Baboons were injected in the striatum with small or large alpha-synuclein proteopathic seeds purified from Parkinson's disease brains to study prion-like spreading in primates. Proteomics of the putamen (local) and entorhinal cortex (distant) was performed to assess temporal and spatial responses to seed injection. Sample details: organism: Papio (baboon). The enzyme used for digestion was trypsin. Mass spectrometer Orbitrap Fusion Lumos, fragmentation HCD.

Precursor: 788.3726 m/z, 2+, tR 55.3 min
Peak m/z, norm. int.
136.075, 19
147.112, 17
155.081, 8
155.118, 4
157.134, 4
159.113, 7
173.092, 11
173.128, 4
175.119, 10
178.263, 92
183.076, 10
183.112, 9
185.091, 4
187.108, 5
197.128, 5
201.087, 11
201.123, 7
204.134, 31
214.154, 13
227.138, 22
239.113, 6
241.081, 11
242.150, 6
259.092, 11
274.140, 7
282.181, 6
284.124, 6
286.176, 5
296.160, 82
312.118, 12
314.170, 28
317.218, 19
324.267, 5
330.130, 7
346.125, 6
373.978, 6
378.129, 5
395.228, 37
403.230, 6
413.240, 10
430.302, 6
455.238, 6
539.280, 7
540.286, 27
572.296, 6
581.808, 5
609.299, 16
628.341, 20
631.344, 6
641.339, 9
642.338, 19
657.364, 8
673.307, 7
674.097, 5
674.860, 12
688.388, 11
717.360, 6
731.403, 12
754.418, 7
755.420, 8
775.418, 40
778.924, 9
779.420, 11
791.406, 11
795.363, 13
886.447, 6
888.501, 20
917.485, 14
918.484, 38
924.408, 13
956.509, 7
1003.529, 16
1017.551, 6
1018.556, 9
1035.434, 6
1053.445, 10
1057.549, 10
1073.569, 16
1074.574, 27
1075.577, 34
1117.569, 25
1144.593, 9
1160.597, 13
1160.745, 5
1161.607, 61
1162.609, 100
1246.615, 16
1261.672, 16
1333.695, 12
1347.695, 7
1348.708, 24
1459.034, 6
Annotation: 147.11 -> y1 +K, 204.13 -> y2 +G, 317.22 -> y3 +L, 430.30 -> y4 +I, 688.39 -> y6 +EE, 775.42 -> y7 +S, 888.50 -> y8 +L, 1003.53 -> y9 +D, 1117.57 -> y10 +N, 1246.62 -> y11 +E, 201.09 -> b2 +EA, 330.13 -> b3 +E, 187.11 -> y2-NH3, 183.08 -> b2-H2O, 312.12 -> b3-H2O, 173.09 -> a2
First choice: EAEENDLSEEILGK
Conf.: 0.99
Next best: none
Mods: none | Elemental formula: C65H106N16O29 | Precursor mass error: -0.3 ppm | Cleavages seen: 11 of 13 | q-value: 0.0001 | Observed mass: 1574.731 Da | Order not shown by the fragments: E1-A2